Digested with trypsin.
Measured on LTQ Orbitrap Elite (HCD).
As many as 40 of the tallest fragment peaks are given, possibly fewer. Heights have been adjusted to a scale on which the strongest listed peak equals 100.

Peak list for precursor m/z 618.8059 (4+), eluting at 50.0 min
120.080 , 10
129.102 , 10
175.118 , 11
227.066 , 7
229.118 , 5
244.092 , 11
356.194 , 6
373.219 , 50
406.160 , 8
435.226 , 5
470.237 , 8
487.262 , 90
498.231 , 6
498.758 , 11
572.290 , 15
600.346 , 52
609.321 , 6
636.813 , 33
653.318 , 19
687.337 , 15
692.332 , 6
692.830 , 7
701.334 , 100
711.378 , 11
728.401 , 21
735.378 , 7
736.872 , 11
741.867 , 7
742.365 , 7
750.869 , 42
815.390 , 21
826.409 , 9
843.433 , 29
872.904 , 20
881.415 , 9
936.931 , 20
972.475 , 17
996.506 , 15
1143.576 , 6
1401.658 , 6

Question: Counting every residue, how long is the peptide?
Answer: A total of 20 residues.

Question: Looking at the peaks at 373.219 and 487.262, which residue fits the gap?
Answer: A gap of 114.043 fits asparagine (N), residue mass 114.043.

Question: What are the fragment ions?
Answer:
  120.080 immonium F
  175.118 y1
  229.118 int. EV
  244.092 int. DQ
  356.194 y3-NH3
  373.219 y3
  406.160 int. FEE
  470.237 y4-NH3
  487.262 y4
  498.758 b8(2+)
  572.290 b9(2+)
  600.346 y5
  636.813 b10(2+)
  653.318 b5
  692.332 b11-H2O(2+)
  692.830 b11-H2O(2+)+i
  701.334 b11(2+)
  711.378 y6-NH3
  728.401 y6
  741.867 b12-H2O(2+)
  742.365 b12-H2O(2+)+i
  750.869 b12(2+)
  815.390 b13(2+)
  826.409 y7-NH3
  843.433 y7
  872.904 b14(2+)
  936.931 b15(2+)
  972.475 y8
  996.506 b8
  1143.576 b9
  1401.658 b11

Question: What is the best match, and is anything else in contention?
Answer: KIC(cam)NHPFVFEEVEDQINPTR [0.99]

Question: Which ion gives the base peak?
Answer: The signal at m/z 701.334 is annotated b11(2+): the first 11 residues (KICNHPFVFEE), charge 2+.

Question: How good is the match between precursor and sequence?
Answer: Expected m/z 618.8049; deviation +1.7 ppm.